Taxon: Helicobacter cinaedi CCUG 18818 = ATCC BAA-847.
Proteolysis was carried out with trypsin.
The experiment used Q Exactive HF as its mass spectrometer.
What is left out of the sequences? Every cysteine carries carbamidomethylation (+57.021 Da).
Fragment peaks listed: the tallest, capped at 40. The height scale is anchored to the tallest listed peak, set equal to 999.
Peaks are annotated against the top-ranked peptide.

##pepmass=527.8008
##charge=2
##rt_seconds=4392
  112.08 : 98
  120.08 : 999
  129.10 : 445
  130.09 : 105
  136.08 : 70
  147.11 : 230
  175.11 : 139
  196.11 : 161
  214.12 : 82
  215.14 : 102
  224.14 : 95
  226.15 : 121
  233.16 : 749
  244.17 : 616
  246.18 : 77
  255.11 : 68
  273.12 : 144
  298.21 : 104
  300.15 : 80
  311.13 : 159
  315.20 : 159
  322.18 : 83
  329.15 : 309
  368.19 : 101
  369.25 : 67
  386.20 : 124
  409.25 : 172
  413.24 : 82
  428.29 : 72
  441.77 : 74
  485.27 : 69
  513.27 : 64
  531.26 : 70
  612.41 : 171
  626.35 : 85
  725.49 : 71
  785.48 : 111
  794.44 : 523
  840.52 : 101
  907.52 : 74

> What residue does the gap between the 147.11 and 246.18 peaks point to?
Gap 99.07: valine (V), residue mass 99.07.

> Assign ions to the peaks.
147.11 [y1], 246.18 [y2], 409.25 [y3], 794.44 [y7], 907.52 [y8], 129.10 [y1-H2O], 130.09 [y1-NH3], 233.16 [a2], 215.14 [int(TL)], 255.11 [int(GNT-H2O)], 273.12 [int(GNT)], 386.20 [int(IGNT)], 120.08 [Imm-F], 136.08 [Imm-Y]

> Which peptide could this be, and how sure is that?
FIGNTLYVK, probability 99%

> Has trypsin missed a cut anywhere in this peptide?
No.

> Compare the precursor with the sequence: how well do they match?
Calculated m/z: 527.8002; error: +1.1 ppm.